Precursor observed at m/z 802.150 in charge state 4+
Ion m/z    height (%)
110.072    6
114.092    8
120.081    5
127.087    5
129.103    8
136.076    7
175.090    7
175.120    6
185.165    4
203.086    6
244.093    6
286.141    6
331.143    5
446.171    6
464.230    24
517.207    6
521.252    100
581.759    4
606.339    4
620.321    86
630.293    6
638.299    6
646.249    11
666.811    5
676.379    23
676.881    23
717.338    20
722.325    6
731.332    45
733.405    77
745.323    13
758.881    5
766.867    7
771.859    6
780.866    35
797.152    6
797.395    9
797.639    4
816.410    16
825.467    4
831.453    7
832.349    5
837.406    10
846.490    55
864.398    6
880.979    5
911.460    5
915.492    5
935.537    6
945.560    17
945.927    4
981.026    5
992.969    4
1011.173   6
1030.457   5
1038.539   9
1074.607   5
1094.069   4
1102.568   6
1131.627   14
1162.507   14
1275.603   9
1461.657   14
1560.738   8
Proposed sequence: TIAPC(cam)Q(deam)KAMQDAEVSKSDIGEVILVGGMTR, probability 0.40; TIAPC(cam)QKAMQDAEVSKSDIGEVILVGGMTR selected as M+1, probability 0.40; TIAPC(cam)QKAMQ(deam)DAEVSKSDIGEVILVGGMTR, probability 0.05
Taxon: Homo sapiens
Peak labels under the best match: 175.090 AM-CO internal, 175.120 y(1), 203.086 AM internal, 244.093 QD internal, 286.141 DIG internal, 331.143 AMQ internal, 446.171 AMQD internal, 464.230 y(4), 521.252 y(5), 620.321 y(6), 733.405 y(7), 831.453 y(16)(2+), 846.490 y(8), 880.979 y(17)(2+), 945.560 y(9), 981.026 y(19)(2+), 1011.173 b(29)(3+), 1038.539 y(20)(2+), 1074.607 y(10), 1102.568 y(21)(2+), 1131.627 y(11)

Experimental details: Species of origin: Homo sapiens. Digestion protease: trypsin. Frag. method: HCD.